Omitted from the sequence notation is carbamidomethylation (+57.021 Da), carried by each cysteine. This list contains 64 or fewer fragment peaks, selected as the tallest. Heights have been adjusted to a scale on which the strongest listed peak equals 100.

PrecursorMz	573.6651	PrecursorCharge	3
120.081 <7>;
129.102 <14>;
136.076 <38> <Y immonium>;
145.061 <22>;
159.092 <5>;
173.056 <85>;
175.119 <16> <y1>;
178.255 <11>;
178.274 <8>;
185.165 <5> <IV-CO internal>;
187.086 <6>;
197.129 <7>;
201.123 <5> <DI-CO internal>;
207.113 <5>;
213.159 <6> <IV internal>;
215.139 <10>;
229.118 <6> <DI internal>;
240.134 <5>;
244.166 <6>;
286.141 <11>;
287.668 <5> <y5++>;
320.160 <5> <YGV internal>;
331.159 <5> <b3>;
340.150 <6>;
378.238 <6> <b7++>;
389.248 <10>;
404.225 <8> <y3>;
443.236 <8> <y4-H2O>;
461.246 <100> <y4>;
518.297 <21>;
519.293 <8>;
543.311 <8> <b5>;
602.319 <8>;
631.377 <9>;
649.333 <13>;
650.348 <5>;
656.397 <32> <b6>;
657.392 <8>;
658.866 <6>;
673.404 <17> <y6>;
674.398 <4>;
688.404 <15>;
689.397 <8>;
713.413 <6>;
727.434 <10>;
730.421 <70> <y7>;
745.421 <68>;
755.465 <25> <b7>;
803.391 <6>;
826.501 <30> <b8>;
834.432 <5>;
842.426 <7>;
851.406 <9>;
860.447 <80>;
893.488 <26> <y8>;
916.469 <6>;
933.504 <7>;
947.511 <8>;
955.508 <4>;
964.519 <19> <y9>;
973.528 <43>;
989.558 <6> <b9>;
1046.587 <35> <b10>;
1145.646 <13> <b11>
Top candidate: SKDIVLVAYGVLGTQR
Chance of being right: 99%
Modifications: none
Elemental formula: C77H131N21O23
Explained intensity: 46%
Bond coverage: 11 of 15
Source protein: Aldo-keto reductase family 1 member C21 (Akr1c21, Q91WR5)
Organism: Mus musculus

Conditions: The sample is from Mus musculus. The sample: material: kidney; time: adult; extract: 80S ribosome (monosome) proteins. The enzyme used for digestion was trypsin. Which instrument and fragmentation? Orbitrap Fusion Lumos and HCD.